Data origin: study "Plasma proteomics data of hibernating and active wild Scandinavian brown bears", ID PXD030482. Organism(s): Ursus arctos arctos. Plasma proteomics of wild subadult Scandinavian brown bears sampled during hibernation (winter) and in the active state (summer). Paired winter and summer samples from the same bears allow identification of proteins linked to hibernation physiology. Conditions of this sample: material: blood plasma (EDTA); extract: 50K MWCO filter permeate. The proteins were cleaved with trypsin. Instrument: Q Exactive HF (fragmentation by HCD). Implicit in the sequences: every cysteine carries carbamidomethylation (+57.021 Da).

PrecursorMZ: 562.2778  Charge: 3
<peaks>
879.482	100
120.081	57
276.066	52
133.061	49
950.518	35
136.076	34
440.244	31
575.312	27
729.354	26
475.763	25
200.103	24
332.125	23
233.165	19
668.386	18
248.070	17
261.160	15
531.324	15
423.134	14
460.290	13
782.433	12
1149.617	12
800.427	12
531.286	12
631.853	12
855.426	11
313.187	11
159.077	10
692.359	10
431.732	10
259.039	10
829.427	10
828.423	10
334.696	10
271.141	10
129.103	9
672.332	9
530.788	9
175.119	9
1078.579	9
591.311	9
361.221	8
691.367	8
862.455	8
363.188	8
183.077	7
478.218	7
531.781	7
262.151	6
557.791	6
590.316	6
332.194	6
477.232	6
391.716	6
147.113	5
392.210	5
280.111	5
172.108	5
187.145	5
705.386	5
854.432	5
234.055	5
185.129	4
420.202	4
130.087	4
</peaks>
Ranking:
1) N(+0.98)CFLAQAPNHAVVSR - 0.99
Calculated mass: 1683.8151 Da | Mass error: -2.1 ppm | Explained intensity: 66% | Cleavages seen: 13 of 14 | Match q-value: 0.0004 | Order not fixed by the main ion series: N1-C2
Fragment assignments: F immonium at 120.081, y3-H2O++ at 172.108, y1 at 175.119, internal-LA at 185.129, internal-AQ at 200.103, internal-FL-CO at 233.165, a2 at 248.070, b2-NH3 at 259.039, internal-FL at 261.160, y2 at 262.151, internal-AQA at 271.141, b2 at 276.066, internal-LAQ at 313.187, y6++ at 334.696, y3 at 361.221, y7++ at 391.716, internal-APNH at 420.202, b3 at 423.134, y8-NH3++ at 431.732, y8++ at 440.244, y4 at 460.290, y9++ at 475.763, y10-H2O++ at 530.788, y5 at 531.324, y11++ at 575.312, y12++ at 631.853, y6 at 668.386, y13++ at 705.386, y7 at 782.433, y8-NH3 at 862.455, y8 at 879.482, y9 at 950.518, y10 at 1078.579, y11 at 1149.617